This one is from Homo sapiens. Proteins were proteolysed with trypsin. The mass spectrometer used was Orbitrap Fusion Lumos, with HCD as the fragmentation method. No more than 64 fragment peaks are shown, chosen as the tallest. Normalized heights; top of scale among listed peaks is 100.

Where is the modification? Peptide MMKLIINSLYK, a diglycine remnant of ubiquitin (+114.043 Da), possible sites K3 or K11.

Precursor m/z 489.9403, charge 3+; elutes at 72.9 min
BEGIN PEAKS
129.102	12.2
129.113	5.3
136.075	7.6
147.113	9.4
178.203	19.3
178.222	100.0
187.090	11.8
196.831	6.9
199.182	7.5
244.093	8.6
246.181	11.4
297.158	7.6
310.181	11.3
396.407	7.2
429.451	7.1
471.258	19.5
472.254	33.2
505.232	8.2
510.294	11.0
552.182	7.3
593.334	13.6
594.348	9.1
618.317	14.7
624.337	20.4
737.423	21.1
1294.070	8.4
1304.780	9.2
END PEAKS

ion(s): y2 at 310.181, b4 at 618.317 and y6 at 737.423 | fits: K3 | does not fit: K11. The answer is K3, corresponding to MMK(+114.04)LIINSLYK.

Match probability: 0.99
Matched peaks:
y6 737.423
y5 624.337
b7-17^2 471.258
b4 618.317
y1-18 129.102
y2 310.181
y4 510.294
y1 147.113
b3 505.232
immonium Y 136.075